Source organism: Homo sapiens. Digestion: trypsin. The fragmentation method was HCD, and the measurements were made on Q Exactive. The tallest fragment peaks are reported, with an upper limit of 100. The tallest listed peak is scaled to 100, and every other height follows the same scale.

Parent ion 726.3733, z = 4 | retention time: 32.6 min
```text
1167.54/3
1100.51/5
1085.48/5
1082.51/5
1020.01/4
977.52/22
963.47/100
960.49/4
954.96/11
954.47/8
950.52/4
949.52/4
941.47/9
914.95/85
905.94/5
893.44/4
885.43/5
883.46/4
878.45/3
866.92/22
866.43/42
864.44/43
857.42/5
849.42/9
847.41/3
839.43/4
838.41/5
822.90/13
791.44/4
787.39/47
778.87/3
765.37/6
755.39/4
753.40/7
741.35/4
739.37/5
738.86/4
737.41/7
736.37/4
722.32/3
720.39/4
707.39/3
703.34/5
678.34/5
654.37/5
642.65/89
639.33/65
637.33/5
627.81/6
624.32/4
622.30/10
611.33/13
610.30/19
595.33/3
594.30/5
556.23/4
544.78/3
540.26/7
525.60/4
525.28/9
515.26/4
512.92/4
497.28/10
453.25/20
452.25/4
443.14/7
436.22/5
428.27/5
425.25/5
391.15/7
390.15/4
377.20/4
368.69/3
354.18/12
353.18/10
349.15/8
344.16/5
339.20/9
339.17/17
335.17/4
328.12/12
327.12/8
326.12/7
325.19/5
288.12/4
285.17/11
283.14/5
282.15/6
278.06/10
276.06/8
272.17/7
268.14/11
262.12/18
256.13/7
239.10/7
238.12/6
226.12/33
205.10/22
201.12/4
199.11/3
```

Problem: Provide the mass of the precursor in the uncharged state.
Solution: A neutral mass of 2901.464 Da follows from (m/z − 1.00728) × 4.

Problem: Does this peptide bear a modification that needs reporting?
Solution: Negative.

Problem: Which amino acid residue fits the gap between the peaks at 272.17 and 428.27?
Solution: With a residue mass of 156.10, arginine (R) matches the gap of 156.10.

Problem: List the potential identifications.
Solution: {"WPQGAVPQLPPSAPATSEMTTTPERPR": "90%"}

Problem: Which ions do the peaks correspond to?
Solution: 963.47: y18²⁺, 642.65: y18³⁺, 914.95: y17²⁺, 639.33: b6, 787.39: y14²⁺, 864.44: b8, 226.12: internal PQ, 977.52: b9, 453.25: internal PQGAV, 610.30: y17³⁺, 611.33: a6, 822.90: y15²⁺, 354.18: internal PQGA, 954.96: y18-NH3²⁺, 622.30: b6-NH3, 353.18: internal PPSA, 339.20: internal PQL, 954.47: y18-H2O²⁺, 256.13: internal PSA, 737.41: y6-H2O, 272.17: y2, 540.26: b5, 282.15: internal PPS, 238.12: internal PSA-H2O, 703.34: y12²⁺, 857.42: y16-H2O²⁺, 905.94: y17-H2O²⁺, 283.14: internal PQG, 325.19: internal VPQ, 654.37: y5, 428.27: y3, 755.39: y21³⁺, 1020.01: y19²⁺, 950.52: a9 M+1, 738.86: y13²⁺, 949.52: a9, 839.43: y7-NH3, 960.49: b9-NH3, 736.37: b7, 199.11: internal TP, 847.41: b8-NH3, 778.87: y14-NH3²⁺, 544.78: y9²⁺